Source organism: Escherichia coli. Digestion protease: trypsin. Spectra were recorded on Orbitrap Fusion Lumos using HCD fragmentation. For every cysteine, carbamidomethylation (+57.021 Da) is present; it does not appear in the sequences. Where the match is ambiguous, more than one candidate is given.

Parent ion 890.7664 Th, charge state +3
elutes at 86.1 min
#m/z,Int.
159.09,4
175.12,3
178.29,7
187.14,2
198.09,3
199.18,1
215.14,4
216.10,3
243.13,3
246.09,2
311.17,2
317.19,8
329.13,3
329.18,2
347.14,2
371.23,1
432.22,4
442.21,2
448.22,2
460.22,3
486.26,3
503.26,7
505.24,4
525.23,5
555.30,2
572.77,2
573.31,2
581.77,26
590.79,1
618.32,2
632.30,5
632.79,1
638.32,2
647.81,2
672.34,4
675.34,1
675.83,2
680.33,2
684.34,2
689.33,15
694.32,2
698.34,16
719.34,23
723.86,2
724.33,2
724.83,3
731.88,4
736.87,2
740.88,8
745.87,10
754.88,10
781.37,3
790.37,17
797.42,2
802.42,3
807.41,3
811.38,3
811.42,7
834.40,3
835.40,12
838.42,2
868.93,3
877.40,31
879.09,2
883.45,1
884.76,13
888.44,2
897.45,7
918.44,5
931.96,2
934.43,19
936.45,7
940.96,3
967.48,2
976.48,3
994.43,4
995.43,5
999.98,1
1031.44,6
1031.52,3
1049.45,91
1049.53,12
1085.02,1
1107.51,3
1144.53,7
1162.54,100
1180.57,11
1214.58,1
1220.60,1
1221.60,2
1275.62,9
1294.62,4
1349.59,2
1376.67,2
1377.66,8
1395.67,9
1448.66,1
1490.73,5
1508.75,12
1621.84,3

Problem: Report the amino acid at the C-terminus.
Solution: R, that is, arginine.

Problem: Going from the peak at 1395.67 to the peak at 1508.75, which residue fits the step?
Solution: The spacing comes out at 113.08. That corresponds to leucine or isoleucine (L/I), residue mass 113.08.

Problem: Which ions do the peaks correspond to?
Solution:
175.12 → y1 +R
317.19 → y3 +AA
432.22 → y4 +D
503.26 → y5 +A
632.30 → y6 +E
719.34 → y7 +S
790.37 → y8 +A
877.40 → y9 +S
934.43 → y10 +G
1049.45 → y11 +N(+0.98)
525.23 → y11 2+
1162.54 → y12 +I
581.77 → y12 2+
1275.62 → y13 +I
638.32 → y13 2+
1376.67 → y14 +T
811.38 → y16 2+ +MN
918.44 → y18 2+ +TL
999.98 → y19 2+ +Y
1214.58 → y22 2+ +KDW
243.13 → b2 +IE
371.23 → b3 +K
486.26 → b4 +D
672.34 → b5 +W
835.40 → b6 +Y
936.45 → b7 +T
1049.53 → b8 +L
1180.57 → b9 +M
590.79 → b9 2+
1294.62 → b10 +N
647.81 → b10 2+
1395.67 → b11 +T
698.34 → b11 2+
1508.75 → b12 +I
754.88 → b12 2+
1621.84 → b13 +I
811.42 → b13 2+
868.93 → b14 2+ +N(+0.98)
897.45 → b15 2+ +G
940.96 → b16 2+ +S
976.48 → b17 2+ +A
1031.44 → y11-H2O
1144.53 → y12-H2O
572.77 → y12-H2O 2+
680.33 → y14-NH3 2+
1031.52 → b8-H2O
1377.66 → b11-H2O
689.33 → b11-H2O 2+
745.87 → b12-H2O 2+
802.42 → b13-H2O 2+
888.44 → b15-H2O 2+
931.96 → b16-H2O 2+
967.48 → b17-H2O 2+
215.14 → a2
807.41 → a6
884.76 → precursor-H2O 3+
198.09 → int(NT-H2O)
216.10 → int(NT)
246.09 → int(MN)
311.17 → int(NTI-H2O)
329.13 → int(MNT-H2O)
329.18 → int(NTI)
347.14 → int(MNT)
460.22 → int(TLMN)
159.09 → immonium W

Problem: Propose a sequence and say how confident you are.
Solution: IEKDWYTLMNTIIN(+0.98)GSASEADAAR - 0.99

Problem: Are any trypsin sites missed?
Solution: Total missed: 1 (after K3).

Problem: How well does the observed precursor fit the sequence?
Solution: The theoretical m/z is 890.7620, which gives an error of +4.9 ppm.

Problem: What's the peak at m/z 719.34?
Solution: The ion observed at m/z 719.34 is y7. It represents the last 7 residues (SEADAAR), charge 1+.

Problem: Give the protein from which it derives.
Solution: Stringent starvation protein A (sspA, P0ACA5), residues 106 to 129.